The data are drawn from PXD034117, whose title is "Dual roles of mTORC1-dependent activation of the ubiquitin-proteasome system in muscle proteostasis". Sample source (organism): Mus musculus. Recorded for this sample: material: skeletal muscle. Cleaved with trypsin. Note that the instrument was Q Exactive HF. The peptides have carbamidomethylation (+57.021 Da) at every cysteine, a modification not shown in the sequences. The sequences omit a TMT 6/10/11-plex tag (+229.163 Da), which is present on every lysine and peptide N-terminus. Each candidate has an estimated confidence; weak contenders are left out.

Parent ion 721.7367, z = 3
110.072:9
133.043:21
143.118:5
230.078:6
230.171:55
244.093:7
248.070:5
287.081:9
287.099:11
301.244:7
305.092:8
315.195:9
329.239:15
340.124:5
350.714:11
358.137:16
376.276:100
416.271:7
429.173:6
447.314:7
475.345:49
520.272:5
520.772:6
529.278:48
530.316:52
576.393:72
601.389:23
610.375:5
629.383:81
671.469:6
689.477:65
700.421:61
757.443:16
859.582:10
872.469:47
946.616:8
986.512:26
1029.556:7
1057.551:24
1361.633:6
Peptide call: VSNVAGDNACSGILTVK
Estimated confidence: 99%
Calculated mass: 2162.1771 Da
Precursor mass error: +5.2 ppm
Cleavages seen: 16 of 16
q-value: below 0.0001
Protein's organism: Mus musculus
Stretches of unproven order: none
Ion assignments: 133.043 = imm(C(cam)) | 230.078 = internal-DN | 230.171 = tag ion | 244.093 = internal-AGD | 248.070 = internal-CS | 287.081 = internal-CSG-H2O | 287.099 = internal-GDN | 301.244 = a1 | 305.092 = internal-CSG | 329.239 = b1 | 358.137 = internal-AGDN | 376.276 = y1 | 416.271 = b2 | 475.345 = y2 | 530.316 = b3 | 576.393 = y3 | 601.389 = a4 | 629.383 = b4 | 671.469 = y4-H2O | 689.477 = y4 | 700.421 = b5 | 757.443 = b6 | 859.582 = y6 | 872.469 = b7 | 946.616 = y7 | 986.512 = b8 | 1029.556 = a9 | 1057.551 = b9 | 1361.633 = b12